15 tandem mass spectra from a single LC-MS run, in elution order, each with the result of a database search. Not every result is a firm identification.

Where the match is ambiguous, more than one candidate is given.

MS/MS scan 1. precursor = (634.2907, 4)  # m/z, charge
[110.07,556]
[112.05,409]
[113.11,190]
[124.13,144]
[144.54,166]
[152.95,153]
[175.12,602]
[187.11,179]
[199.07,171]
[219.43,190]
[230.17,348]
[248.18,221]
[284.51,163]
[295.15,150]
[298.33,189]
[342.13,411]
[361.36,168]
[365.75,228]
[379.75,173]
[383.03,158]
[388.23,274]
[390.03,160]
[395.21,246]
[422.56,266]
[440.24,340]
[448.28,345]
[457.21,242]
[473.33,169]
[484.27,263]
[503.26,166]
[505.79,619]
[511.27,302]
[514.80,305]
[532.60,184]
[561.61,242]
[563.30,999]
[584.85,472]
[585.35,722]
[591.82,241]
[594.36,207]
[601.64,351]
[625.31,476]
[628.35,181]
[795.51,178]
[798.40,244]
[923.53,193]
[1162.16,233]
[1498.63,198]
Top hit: (tmt)-GNK(tmt)HDDGTQS(ph)DSENAGAHR (confidence 50%) / (tmt)-GNK(tmt)HDDGT(ph)QSDSENAGAHR (confidence 25%) / (tmt)-GNK(tmt)HDDGTQSDS(ph)ENAGAHR (confidence 20%)
Positional isomers that this scan does not fully resolve.
Organism: Homo sapiens
What each peak is for the leading candidate: 110.07 imm H; 175.12 y_1; 230.17 cleaved tag; 295.15 y_2-NH3; 379.75 b_3++; 440.24 y_4; 448.28 b_4++; 505.79 b_5++; 511.27 y_5; 563.30 b_6++; 591.82 b_7++; 625.31 y_6; 798.40 b_11-H3PO4++

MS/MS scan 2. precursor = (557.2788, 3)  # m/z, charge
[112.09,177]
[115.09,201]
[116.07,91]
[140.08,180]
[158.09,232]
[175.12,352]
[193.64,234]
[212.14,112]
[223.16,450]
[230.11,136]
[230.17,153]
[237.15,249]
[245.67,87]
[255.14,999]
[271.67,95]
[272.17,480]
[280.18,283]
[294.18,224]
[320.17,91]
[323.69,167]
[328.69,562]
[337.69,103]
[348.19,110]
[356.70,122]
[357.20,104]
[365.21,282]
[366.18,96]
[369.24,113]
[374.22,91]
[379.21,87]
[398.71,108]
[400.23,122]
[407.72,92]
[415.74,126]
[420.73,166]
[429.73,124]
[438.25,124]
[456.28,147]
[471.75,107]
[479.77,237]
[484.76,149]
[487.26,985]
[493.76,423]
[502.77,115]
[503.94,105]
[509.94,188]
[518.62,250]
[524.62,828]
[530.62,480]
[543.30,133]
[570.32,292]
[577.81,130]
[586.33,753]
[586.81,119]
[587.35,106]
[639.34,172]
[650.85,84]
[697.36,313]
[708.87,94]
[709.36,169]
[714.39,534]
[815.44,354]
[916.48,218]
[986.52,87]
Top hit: (tmt)-RSNS(ph)TTQVSQPR (confidence 98%)
Formula: C61[13C]4H114N22[15N]O26P
Organism: Homo sapiens
What each peak is: 112.09 imm R-NH3; 158.09 y_1-NH3; 175.12 y_1; 193.64 b_1++; 230.11 TQ internal; 230.17 cleaved tag; 237.15 b_2++; 255.14 y_2-NH3; 272.17 y_2; 294.18 b_3++; 328.69 b_4-H3PO4++; 379.21 b_5-H3PO4++; 400.23 y_3; 429.73 b_6-H3PO4++; 456.28 b_2-NH3; 487.26 y_4; 493.76 b_7-H3PO4++; 524.62 prec-H3PO4+++; 543.30 b_8-H3PO4++; 570.32 b_3-NH3; 586.33 y_5; 586.81 b_9-H3PO4++; 587.35 b_3; 650.85 b_10-H3PO4++; 697.36 y_6-NH3; 714.39 y_6; 815.44 y_7; 916.48 y_8; 986.52 b_7-H3PO4

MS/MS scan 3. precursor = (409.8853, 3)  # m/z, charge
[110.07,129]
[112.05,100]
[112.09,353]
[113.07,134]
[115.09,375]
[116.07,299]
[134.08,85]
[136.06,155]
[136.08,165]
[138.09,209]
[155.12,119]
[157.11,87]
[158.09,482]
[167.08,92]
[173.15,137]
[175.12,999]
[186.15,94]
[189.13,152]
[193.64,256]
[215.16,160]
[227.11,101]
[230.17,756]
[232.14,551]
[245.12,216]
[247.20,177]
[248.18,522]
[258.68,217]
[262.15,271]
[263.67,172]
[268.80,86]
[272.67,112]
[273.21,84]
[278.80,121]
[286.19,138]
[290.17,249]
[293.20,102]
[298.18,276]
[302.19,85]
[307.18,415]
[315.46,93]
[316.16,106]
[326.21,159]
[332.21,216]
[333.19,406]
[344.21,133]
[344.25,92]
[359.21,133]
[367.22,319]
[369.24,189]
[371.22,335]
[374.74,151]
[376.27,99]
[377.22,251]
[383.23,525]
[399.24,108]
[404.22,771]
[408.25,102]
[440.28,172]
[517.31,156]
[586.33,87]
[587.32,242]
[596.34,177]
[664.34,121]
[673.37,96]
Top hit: (tmt)-RASS(ph)IAASR (confidence 80%) / (tmt)-RAS(ph)SIAASR (confidence 15%)
Positional isomers that this scan does not fully resolve.
Organism: Homo sapiens
What each peak is for the leading candidate: 112.09 imm R-NH3; 157.11 y_1-H2O; 158.09 y_1-NH3; 175.12 y_1; 193.64 b_1++; 230.17 cleaved tag; 245.12 y_2-NH3; 262.15 y_2; 263.67 b_3-H2O++; 272.67 b_3++; 307.18 b_4-H3PO4++; 316.16 y_3-NH3; 333.19 y_3; 377.22 prec-H3PO4+++; 399.24 b_6-H3PO4++; 404.22 y_4; 440.28 b_2-NH3; 517.31 y_5; 586.33 y_6-H3PO4

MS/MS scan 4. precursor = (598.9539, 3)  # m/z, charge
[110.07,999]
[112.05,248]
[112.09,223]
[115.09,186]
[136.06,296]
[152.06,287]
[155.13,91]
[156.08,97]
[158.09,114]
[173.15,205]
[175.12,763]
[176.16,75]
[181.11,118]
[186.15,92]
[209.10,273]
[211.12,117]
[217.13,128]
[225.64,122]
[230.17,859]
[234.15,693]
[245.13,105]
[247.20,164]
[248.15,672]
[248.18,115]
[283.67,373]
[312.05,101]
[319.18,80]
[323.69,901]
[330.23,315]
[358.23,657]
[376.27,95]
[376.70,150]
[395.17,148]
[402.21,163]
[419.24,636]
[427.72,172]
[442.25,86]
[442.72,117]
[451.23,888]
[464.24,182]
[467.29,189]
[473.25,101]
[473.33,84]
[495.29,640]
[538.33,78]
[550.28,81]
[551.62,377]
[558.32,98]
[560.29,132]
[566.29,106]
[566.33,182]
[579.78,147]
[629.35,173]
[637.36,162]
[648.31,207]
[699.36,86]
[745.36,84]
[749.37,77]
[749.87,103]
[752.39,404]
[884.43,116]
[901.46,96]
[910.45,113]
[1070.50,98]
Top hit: (tmt)-QHAADT(ph)SEARPFR (confidence 65%) / (tmt)-QHAADTS(ph)EARPFR (confidence 35%)
Positional isomers that this scan does not fully resolve.
Organism: Homo sapiens
What each peak is for the leading candidate: 110.07 imm H; 112.09 imm R-NH3; 158.09 y_1-NH3; 175.12 y_1; 181.11 HA-CO internal; 209.10 HA internal; 217.13 PF-CO internal; 230.17 cleaved tag; 245.13 PF internal; 248.15 b_2++; 283.67 b_3++; 319.18 b_4++; 323.69 y_5++; 330.23 a_1; 358.23 b_1; 376.70 b_5++; 395.17 HAAD internal; 402.21 y_3-NH3; 419.24 y_3; 467.29 a_2; 473.25 y_8-H3PO4++; 495.29 b_2; 538.33 a_3; 558.32 y_4-NH3; 566.29 prec-H3PO4+++; 629.35 y_5-NH3; 637.36 b_4; 752.39 b_5

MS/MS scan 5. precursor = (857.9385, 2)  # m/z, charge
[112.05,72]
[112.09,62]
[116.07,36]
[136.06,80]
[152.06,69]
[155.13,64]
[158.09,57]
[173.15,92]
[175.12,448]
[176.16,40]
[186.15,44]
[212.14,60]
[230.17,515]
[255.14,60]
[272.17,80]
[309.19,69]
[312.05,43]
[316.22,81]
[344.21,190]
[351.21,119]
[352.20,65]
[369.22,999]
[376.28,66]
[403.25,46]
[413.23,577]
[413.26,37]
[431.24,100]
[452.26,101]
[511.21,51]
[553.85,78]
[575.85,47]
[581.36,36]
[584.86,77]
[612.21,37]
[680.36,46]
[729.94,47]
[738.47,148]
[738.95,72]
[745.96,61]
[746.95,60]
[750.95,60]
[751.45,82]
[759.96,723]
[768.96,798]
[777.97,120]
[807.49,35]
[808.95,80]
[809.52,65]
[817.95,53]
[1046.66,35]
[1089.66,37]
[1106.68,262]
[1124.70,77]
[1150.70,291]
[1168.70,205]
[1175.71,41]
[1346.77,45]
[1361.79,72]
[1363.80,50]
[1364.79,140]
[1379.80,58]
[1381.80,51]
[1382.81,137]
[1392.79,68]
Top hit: (tmt)-NS(ph)PVTK(tmt)T(ph)PPR (confidence 99%)
Formula: C63[13C]8H123N17[15N]2O25P2
Organism: Homo sapiens
What each peak is: 112.09 imm R-NH3; 158.09 y_1-NH3; 175.12 y_1; 230.17 cleaved tag; 255.14 y_2-NH3; 272.17 y_2; 316.22 a_1; 344.21 b_1; 351.21 y_3-H2O; 352.20 y_3-NH3; 369.22 y_3; 413.23 b_2-H3PO4; 452.26 y_4-H3PO4; 511.21 b_2; 553.85 y_8-H3PO4++; 808.95 prec-H3PO4++; 809.52 y_5-H3PO4; 1106.68 y_8-H3PO4

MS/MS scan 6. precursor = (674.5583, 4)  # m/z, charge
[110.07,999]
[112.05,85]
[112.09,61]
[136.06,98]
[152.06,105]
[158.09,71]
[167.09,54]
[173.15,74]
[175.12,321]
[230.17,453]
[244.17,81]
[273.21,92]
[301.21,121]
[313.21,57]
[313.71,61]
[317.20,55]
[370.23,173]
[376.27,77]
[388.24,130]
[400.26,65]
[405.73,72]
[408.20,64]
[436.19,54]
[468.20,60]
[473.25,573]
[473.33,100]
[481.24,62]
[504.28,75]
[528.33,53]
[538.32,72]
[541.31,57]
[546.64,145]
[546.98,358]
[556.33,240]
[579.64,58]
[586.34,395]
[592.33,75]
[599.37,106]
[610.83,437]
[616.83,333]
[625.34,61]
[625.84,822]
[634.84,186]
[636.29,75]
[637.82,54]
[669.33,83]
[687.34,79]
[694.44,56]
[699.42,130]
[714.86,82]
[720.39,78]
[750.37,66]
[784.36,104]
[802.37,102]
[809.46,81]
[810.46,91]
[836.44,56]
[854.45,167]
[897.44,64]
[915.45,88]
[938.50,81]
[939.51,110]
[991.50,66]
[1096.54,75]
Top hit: (tmt)-ASPAPGSGHPEGPGAHLDM(ox)NS(ph)LDR (confidence 90%)
Formula: C106[13C]4H173N33[15N]O41PS
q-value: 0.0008
Organism: Homo sapiens
What each peak is: 110.07 imm H; 112.09 imm R-NH3; 158.09 y_1-NH3; 175.12 y_1; 230.17 cleaved tag; 273.21 a_1; 301.21 b_1; 370.23 b_2-H2O; 388.24 b_2; 436.19 PGSGH internal; 528.33 a_4; 538.32 b_4-H2O; 556.33 b_4; 637.82 b_12++; 714.86 b_14++; 750.37 b_15++; 836.44 b_8-H2O; 854.45 b_8; 991.50 b_9

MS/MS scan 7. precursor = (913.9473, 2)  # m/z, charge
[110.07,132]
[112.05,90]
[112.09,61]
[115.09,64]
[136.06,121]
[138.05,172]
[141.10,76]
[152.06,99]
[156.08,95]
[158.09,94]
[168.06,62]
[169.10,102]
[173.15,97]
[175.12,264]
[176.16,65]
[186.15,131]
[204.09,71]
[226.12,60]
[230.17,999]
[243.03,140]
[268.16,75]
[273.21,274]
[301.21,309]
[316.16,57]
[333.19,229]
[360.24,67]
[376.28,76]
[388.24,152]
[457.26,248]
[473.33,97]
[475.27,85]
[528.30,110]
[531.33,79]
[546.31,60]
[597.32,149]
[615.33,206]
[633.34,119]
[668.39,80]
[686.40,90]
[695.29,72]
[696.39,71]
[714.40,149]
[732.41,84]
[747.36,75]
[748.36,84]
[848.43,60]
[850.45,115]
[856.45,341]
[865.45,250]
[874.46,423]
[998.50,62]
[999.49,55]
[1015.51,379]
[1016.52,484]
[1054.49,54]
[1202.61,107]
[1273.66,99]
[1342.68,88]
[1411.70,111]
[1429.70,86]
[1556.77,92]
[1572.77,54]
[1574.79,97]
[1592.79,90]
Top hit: (tmt)-ASSAS(ph)VPAVGASAEGTR (confidence 95%)
Formula: C69[13C]4H125N21[15N]O30P
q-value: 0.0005
Organism: Homo sapiens
What each peak is: 112.09 imm R-NH3; 158.09 y_1-NH3; 175.12 y_1; 230.17 cleaved tag; 268.16 VPA internal; 273.21 a_1; 301.21 b_1; 316.16 y_3-NH3; 333.19 y_3; 360.24 a_2; 388.24 b_2; 457.26 b_3-H2O; 475.27 b_3; 528.30 b_4-H2O; 546.31 b_4; 615.33 b_5-H3PO4; 695.29 b_5-H2O; 714.40 b_6-H3PO4; 748.36 y_8; 1015.51 y_11; 1016.52 y_11 M+1

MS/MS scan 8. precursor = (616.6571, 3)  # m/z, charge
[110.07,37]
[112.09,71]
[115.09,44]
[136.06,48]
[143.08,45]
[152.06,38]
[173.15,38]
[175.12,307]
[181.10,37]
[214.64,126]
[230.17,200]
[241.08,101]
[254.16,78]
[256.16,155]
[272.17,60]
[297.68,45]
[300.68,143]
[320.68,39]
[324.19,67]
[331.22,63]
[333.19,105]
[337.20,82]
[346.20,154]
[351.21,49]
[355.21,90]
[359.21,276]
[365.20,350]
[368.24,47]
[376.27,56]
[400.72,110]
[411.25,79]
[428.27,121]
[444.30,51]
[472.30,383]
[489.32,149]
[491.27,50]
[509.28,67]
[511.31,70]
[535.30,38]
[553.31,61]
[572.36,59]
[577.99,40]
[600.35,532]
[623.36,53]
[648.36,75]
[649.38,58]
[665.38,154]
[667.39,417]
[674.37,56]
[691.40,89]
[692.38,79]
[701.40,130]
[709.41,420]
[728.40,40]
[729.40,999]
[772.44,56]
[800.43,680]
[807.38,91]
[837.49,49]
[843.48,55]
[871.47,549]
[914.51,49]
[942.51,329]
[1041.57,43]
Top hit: (tmt)-ELQEAAAVPTT(ph)PRR (confidence 99%)
Formula: C73[13C]4H132N22[15N]O27P
Organism: Homo sapiens
What each peak is: 112.09 imm R-NH3; 115.09 AA-CO internal; 143.08 AA internal; 175.12 y_1; 214.64 y_3++; 230.17 cleaved tag; 254.16 PR internal; 256.16 y_4-H3PO4++; 331.22 y_2; 355.21 y_6-H3PO4++; 359.21 b_1; 411.25 y_3-NH3; 428.27 y_3; 444.30 a_2; 472.30 b_2; 511.31 y_4-H3PO4; 572.36 a_3; 600.35 b_3; 701.40 a_4; 709.41 y_6-H3PO4; 729.40 b_4; 772.44 a_5; 800.43 b_5; 807.38 y_6; 843.48 a_6; 871.47 b_6; 914.51 a_7; 942.51 b_7; 1041.57 b_8

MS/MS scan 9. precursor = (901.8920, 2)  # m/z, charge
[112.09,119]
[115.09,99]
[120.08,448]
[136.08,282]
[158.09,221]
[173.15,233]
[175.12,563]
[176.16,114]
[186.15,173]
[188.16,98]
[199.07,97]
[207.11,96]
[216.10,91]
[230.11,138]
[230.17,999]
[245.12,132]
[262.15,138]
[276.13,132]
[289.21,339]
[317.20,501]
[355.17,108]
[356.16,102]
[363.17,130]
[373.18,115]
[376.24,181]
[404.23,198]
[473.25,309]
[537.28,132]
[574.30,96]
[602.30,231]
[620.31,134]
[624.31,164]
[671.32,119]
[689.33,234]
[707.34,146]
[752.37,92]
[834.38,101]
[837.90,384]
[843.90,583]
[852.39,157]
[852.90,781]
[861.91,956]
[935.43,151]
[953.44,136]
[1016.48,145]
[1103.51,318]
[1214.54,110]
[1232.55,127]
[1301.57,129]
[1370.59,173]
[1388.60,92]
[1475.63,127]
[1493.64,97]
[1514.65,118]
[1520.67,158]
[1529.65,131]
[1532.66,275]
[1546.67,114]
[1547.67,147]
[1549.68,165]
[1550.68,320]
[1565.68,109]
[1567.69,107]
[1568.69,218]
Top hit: (tmt)-SSS(ph)ESYTQSFQSR (confidence 90%) / (tmt)-SSSES(ph)YTQSFQSR (confidence 5%)
Positional isomers that this scan does not fully resolve.
Formula: C69[13C]4H113N19[15N]O31P
Organism: Homo sapiens
What each peak is for the leading candidate: 112.09 imm R-NH3; 120.08 imm F; 136.08 imm Y; 158.09 y_1-NH3; 175.12 y_1; 216.10 QS internal; 230.11 TQ internal; 230.17 cleaved tag; 245.12 y_2-NH3; 262.15 y_2; 276.13 FQ internal; 289.21 a_1; 317.20 b_1; 363.17 QSF internal; 373.18 y_3-NH3; 376.24 a_2; 404.23 b_2; 473.25 b_3-H3PO4; 537.28 y_4; 602.30 b_4-H3PO4; 624.31 y_5; 689.33 b_5-H3PO4; 752.37 y_6; 852.39 b_6-H3PO4; 852.90 prec-H3PO4++; 953.44 b_7-H3PO4; 1016.48 y_8; 1103.51 y_9; 1214.54 y_10-H2O; 1232.55 y_10; 1301.57 y_11-H3PO4; 1388.60 y_12-H3PO4

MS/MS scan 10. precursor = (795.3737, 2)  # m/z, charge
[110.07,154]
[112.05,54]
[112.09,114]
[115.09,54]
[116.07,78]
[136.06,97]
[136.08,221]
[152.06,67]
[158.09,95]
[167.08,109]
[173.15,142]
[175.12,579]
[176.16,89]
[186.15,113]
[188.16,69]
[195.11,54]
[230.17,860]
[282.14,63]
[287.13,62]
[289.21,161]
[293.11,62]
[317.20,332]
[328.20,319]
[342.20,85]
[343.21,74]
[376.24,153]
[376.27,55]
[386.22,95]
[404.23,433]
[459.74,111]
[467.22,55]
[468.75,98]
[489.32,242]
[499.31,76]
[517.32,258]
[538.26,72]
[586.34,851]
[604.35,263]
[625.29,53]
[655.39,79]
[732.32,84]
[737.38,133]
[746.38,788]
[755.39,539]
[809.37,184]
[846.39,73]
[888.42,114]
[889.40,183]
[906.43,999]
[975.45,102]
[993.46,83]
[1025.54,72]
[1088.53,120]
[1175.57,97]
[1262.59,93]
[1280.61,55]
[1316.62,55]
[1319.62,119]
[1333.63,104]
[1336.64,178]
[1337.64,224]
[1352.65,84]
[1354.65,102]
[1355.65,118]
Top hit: (tmt)-SSLS(ph)PPSSAYER (confidence 99%)
Formula: C62[13C]4H106N16[15N]O26P
Organism: Homo sapiens
What each peak is: 112.09 imm R-NH3; 136.08 imm Y; 158.09 y_1-NH3; 175.12 y_1; 195.11 PP internal; 230.17 cleaved tag; 282.14 PPS internal; 287.13 y_2-NH3; 289.21 a_1; 293.11 YE internal; 317.20 b_1; 376.24 a_2; 386.22 b_2-H2O; 404.23 b_2; 467.22 y_3; 489.32 a_3; 499.31 b_3-H2O; 517.32 b_3; 538.26 y_4; 586.34 b_4-H3PO4; 625.29 y_5; 746.38 prec-H3PO4++; 809.37 y_7; 888.42 y_8-H2O; 889.40 y_8-NH3; 906.43 y_8; 975.45 y_9-H3PO4; 1025.54 b_9-H3PO4; 1088.53 y_10-H3PO4; 1175.57 y_11-H3PO4

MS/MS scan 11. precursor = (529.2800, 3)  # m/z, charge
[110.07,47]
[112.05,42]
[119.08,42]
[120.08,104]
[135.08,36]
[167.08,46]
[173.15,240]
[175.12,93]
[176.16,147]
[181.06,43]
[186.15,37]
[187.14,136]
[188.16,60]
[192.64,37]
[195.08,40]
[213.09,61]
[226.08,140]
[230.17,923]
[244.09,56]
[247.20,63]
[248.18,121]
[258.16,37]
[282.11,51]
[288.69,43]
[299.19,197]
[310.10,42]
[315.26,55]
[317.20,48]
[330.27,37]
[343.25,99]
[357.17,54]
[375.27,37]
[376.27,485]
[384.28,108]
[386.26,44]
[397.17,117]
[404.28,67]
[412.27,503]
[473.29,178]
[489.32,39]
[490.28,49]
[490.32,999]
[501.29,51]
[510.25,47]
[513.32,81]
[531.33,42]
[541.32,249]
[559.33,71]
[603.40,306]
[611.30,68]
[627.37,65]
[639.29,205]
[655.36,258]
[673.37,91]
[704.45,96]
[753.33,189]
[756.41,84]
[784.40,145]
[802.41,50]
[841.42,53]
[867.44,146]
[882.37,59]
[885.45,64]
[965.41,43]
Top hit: (tmt)-S(ph)LENETLNK(tmt) (confidence 99%)
Formula: C59[13C]8H115N14[15N]2O25P
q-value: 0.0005
Organism: Homo sapiens
What each peak is: 226.08 EN-H2O internal; 230.17 cleaved tag; 244.09 EN internal; 376.27 y_1; 397.17 b_1; 412.27 b_2-H3PO4; 473.29 y_2-NH3; 490.32 y_2; 510.25 b_2; 541.32 b_3-H3PO4; 603.40 y_3; 611.30 a_3; 639.29 b_3; 655.36 b_4-H3PO4; 704.45 y_4; 753.33 b_4; 784.40 b_5-H3PO4; 882.37 b_5; 885.45 b_6-H3PO4; 965.41 b_6-H2O

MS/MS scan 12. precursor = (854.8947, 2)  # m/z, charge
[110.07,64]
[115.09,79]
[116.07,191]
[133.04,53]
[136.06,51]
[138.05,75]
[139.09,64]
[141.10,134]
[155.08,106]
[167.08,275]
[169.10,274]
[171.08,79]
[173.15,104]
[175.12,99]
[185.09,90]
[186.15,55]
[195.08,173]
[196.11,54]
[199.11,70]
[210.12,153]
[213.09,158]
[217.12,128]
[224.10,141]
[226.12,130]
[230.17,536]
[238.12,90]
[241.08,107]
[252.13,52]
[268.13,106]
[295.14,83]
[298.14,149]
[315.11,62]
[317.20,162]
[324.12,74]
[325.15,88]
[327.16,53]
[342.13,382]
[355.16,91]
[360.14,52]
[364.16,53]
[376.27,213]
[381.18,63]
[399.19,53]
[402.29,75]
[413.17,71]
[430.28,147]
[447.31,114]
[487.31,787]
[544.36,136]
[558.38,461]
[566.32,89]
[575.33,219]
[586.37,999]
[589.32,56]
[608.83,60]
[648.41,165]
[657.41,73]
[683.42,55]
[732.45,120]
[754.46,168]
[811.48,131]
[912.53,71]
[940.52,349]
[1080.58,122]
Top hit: (tmt)-SLGVPAGEAS(ph)PGC(cam)TP (confidence 99%)
Formula: C66[13C]4H115N17[15N]O27PS
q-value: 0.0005
Organism: Homo sapiens
What each peak is: 116.07 y_1; 133.04 imm C(cam); 199.11 y_2-H2O; 217.12 y_2; 226.12 PAG internal; 230.17 cleaved tag; 315.11 PGC(cam) internal; 317.20 b_1; 355.16 PAGE internal; 402.29 a_2; 430.28 b_2; 487.31 b_3; 558.38 a_4; 586.37 b_4; 683.42 b_5; 754.46 b_6; 811.48 b_7; 912.53 a_8; 940.52 b_8; 1080.58 b_10-H3PO4

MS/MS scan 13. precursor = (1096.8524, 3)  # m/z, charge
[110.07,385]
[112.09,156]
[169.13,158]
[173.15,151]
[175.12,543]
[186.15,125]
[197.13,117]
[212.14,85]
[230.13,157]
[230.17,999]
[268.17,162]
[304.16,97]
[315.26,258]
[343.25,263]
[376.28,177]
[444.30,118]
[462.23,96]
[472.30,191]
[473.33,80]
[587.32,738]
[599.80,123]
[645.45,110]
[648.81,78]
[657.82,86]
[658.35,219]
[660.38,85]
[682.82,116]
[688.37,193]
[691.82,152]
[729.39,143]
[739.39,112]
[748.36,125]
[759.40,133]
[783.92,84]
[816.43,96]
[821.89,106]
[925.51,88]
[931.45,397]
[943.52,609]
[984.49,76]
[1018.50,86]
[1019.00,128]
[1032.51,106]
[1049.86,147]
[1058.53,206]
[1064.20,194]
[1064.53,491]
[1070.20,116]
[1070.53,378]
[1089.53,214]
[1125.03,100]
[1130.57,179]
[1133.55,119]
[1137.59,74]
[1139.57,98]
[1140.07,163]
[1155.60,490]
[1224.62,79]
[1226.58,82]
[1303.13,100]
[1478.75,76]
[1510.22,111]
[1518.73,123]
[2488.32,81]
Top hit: (tmt)-LEDTAGDTGHSSLEAPRS(ph)PDTLAPVASER (confidence 80%) / (tmt)-LEDTAGDTGHSS(ph)LEAPRSPDTLAPVASER (confidence 10%) / (tmt)-LEDTAGDTGHS(ph)SLEAPRSPDTLAPVASER (confidence 5%)
Positional isomers that this scan does not fully resolve.
Organism: Homo sapiens
What each peak is for the leading candidate: 110.07 imm H; 112.09 imm R-NH3; 169.13 PV-CO internal; 175.12 y_1; 197.13 PV internal; 230.17 cleaved tag; 268.17 APV internal; 304.16 y_2; 315.26 a_1; 343.25 b_1; 444.30 a_2; 462.23 y_4; 472.30 b_2; 587.32 b_3; 658.35 y_6; 688.37 b_4; 691.82 b_12-H2O++; 729.39 y_7; 739.39 y_14-H3PO4++; 748.36 b_13-H2O++; 759.40 b_5; 816.43 b_6; 821.89 b_14++; 925.51 y_9-H2O; 931.45 b_7; 943.52 y_9; 1018.50 b_18-H3PO4++; 1019.00 b_18-H3PO4++ M+1; 1032.51 b_8; 1064.20 prec-H3PO4+++; 1064.53 prec-H3PO4+++ M+1; 1089.53 b_9; 1130.57 y_22-H3PO4++; 1137.59 y_11-H2O; 1155.60 y_11; 1224.62 y_12-H3PO4; 1226.58 b_10

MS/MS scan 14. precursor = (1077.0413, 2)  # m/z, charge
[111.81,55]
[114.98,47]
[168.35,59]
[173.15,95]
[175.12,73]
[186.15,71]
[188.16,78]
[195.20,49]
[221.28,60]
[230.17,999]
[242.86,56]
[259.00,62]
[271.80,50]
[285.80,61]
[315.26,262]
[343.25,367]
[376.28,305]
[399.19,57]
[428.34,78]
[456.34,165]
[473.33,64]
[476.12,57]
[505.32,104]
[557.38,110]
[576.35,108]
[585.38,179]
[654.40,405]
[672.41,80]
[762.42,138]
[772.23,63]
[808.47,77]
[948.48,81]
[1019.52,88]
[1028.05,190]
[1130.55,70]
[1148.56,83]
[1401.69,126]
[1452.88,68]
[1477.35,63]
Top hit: (tmt)-LLES(ph)PGVEAGEGEAEK(tmt) (confidence 99%)
Formula: C84[13C]8H152N19[15N]2O35P
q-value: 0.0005
Organism: Homo sapiens
What each peak is: 230.17 cleaved tag; 315.26 a_1; 343.25 b_1; 376.28 y_1; 428.34 a_2; 456.34 b_2; 505.32 y_2; 557.38 a_3; 576.35 y_3; 585.38 b_3; 654.40 b_4-H3PO4; 762.42 y_5; 808.47 b_6-H3PO4; 948.48 y_7; 1019.52 y_8; 1028.05 prec-H3PO4++; 1130.55 y_9-H2O; 1148.56 y_9; 1401.69 y_12

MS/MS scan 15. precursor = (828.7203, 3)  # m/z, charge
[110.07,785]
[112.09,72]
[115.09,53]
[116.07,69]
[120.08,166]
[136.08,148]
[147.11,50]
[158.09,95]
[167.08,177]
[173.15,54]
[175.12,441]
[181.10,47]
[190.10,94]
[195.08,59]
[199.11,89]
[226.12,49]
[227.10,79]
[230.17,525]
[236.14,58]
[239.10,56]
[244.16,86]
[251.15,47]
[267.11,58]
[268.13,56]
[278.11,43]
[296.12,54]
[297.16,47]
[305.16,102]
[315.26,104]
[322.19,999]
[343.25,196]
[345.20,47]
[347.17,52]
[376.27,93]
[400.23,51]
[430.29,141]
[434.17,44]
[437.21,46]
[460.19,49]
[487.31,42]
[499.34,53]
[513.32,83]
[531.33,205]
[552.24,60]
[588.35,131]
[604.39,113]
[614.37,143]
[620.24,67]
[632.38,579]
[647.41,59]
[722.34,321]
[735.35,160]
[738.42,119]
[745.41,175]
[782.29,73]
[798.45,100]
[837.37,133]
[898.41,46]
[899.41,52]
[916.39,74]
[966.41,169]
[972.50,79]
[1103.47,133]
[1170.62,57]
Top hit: (tmt)-LSTTPS(ph)PTSSLHEDGVEDFR (confidence 65%) / (tmt)-LSTTPSPTSS(ph)LHEDGVEDFR (confidence 10%) / (tmt)-LSTTPSPTS(ph)SLHEDGVEDFR (confidence 10%) / (tmt)-LSTTPSPT(ph)SSLHEDGVEDFR (confidence 10%)
Positional isomers that this scan does not fully resolve.
Organism: Homo sapiens
What each peak is for the leading candidate: 110.07 imm H; 112.09 imm R-NH3; 120.08 imm F; 158.09 y_1-NH3; 175.12 y_1; 181.10 TP-H2O internal; 199.11 TP internal; 230.17 cleaved tag; 251.15 LH internal; 267.11 HE internal; 305.16 y_2-NH3; 315.26 a_1; 322.19 y_2; 343.25 b_1; 430.29 b_2; 437.21 y_3; 513.32 b_3-H2O; 531.33 b_3; 552.24 y_9++; 604.39 a_4; 614.37 b_4-H2O; 632.38 b_4; 722.34 y_6; 798.45 b_6-H3PO4; 837.37 y_7; 966.41 y_8; 1103.47 y_9; 1170.62 b_10-H3PO4

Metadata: The sample was prepared from Homo sapiens. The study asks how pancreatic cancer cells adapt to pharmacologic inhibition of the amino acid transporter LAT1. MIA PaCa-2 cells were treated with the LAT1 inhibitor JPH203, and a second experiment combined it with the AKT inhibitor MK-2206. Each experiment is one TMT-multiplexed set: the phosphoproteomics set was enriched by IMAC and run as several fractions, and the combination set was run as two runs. Digest: trypsin. The peptides were measured on Q Exactive.